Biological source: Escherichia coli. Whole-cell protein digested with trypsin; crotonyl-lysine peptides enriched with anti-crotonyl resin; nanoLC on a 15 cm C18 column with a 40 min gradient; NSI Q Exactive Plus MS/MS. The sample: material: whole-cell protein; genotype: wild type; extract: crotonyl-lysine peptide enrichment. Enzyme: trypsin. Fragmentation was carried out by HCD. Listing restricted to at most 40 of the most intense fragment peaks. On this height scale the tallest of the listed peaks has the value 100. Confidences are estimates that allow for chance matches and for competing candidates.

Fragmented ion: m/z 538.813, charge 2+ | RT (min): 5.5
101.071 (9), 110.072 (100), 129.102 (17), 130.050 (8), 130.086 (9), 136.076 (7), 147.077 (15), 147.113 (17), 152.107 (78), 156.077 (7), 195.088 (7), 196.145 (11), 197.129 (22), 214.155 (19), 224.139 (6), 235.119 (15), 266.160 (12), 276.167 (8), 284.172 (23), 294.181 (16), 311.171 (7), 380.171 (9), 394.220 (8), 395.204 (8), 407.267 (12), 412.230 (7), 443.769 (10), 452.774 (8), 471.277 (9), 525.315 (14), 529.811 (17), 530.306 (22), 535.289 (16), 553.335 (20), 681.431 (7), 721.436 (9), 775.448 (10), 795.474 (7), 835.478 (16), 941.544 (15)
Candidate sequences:
  QLNK[Crotonyl]LQHK: 99%
Modified residues: crotonylation on K4
Formula: C48H81N15O13
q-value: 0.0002
Protein: Ribosome-associated factor Y (yfiA, P0AD51)
Location: 84-91
Organism: Escherichia coli
Neutral mass: 1075.611 Da
Explained peaks: 101.071: a1+; 110.072: Imm-H; 129.102: y1-H2O+; 130.086: y1-NH3+; 147.113: y1+; 214.155: a2+; 224.139: b2-H2O+; 266.160: y2-H2O+; 284.172: y2+; 311.171: internal NK[Crotonyl]; 394.220: y3-H2O+; 395.204: y3-NH3+; 412.230: y3+; 525.315: y4+; 529.811: prec-H2O++; 530.306: prec-NH3++; 535.289: b4-NH3+; 721.436: y5+; 775.448: b6-H2O+; 835.478: y6+